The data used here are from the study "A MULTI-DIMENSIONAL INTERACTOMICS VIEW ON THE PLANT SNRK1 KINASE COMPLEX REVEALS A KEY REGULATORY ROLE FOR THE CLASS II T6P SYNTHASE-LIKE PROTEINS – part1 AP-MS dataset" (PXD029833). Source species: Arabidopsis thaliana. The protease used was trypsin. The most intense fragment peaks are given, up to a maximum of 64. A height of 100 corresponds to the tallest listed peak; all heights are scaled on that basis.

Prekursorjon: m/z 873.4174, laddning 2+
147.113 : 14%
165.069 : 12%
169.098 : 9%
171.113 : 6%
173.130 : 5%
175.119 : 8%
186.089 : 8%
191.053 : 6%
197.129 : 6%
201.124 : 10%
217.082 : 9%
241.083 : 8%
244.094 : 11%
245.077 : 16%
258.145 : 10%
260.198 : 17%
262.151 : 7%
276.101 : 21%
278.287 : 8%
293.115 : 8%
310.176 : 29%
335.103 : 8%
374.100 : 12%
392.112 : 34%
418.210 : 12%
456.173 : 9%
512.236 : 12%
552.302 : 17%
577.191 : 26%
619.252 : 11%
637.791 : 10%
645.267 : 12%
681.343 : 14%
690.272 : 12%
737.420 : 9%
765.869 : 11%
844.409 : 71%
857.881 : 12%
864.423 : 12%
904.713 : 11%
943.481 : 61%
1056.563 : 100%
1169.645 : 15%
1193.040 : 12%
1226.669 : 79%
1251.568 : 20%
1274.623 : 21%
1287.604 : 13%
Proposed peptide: DEM(+15.99)QGIIVYEYELK (99%)
PTMs: oxidation on M3; Molecular formula: C78H120N16O27S; Calculated monoisotopic mass: 1744.8230 Da; Mass error: -1.5 ppm; Bond coverage: 11 of 13; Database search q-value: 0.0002; Residues whose order the peaks leave open: D1-E2, Y11-E12
Labelled peaks:
| m/z | ion |
|---|---|
| 1056.563 | y8+ |
| 1226.669 | y10+ |
| 844.409 | y6+ |
| 943.481 | y7+ |
| 392.112 | b3+ |
| 577.191 | b5+ |
| 276.101 | int(M(+15.99)Q) |
| 260.198 | y2+ |
| 552.302 | y4+ |
| 245.077 | b2+ |
| 1169.645 | y9+ |
| 681.343 | y5+ |
| 147.113 | y1+ |
| 374.100 | b3-H2O+ |
| 864.423 | parent-H2O++ |
| 690.272 | b6+ |
| 456.173 | b4-CH4SO+ |
| 217.082 | a2+ |
| 293.115 | int(YE) |
| 186.089 | int(QG) |
| 171.113 | int(GI) |